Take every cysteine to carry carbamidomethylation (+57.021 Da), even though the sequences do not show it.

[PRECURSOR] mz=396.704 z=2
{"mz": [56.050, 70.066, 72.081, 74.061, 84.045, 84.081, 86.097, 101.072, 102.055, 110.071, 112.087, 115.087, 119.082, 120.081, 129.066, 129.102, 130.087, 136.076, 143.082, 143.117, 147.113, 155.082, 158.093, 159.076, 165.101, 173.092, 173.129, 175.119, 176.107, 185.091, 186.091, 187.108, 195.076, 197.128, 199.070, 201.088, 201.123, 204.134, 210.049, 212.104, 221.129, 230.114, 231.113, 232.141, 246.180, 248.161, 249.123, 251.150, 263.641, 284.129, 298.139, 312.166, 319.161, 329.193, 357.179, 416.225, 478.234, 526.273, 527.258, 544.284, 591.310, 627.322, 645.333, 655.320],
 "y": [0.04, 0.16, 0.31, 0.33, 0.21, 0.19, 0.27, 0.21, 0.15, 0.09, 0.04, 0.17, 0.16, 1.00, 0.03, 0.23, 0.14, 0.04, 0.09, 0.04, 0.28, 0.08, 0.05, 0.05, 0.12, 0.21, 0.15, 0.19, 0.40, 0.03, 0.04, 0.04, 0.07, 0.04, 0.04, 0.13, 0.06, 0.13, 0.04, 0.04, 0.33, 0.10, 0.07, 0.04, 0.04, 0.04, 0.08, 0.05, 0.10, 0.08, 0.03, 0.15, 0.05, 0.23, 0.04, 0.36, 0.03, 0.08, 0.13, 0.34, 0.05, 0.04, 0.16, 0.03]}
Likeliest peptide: FTQSPGR
Posterior probability: 99%
Modifications: none
Formula: C34H53N11O11
Backbone bonds with an ion: 6 of 6
Protein: Proteasome subunit alpha type-7 (pas-4, Q95005)
Protein's organism: Caenorhabditis elegans
Peak annotations:
| m/z | ion |
|---|---|
| 70.07 | imm. P |
| 74.06 | imm. T |
| 84.05 | imm. Q-17 |
| 101.07 | imm. Q |
| 112.09 | imm. R-17 |
| 120.08 | imm. F |
| 155.08 | PG internal |
| 158.09 | y1-17 |
| 175.12 | y1 |
| 185.09 | SP internal |
| 212.10 | TQ-18 internal |
| 221.13 | a2 |
| 230.11 | TQ internal |
| 231.11 | b2-18 |
| 232.14 | y2 |
| 249.12 | b2 |
| 263.64 | y5-18^2 |
| 312.17 | y3-17 |
| 329.19 | y3 |
| 416.23 | y4 |
| 526.27 | y5-18 |
| 527.26 | y5-17 |
| 544.28 | y5 |
| 627.32 | y6-18 |
| 645.33 | y6 |

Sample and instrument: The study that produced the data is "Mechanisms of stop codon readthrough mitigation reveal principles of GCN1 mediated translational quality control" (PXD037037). The study covers Caenorhabditis elegans and Homo sapiens. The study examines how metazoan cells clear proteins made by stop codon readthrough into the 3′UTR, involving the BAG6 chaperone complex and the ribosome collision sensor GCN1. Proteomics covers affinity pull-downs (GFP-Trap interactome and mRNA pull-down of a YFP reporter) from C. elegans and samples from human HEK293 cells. The digesting enzyme was trypsin. For these measurements the instrument was Q Exactive HF and fragmentation was done by HCD.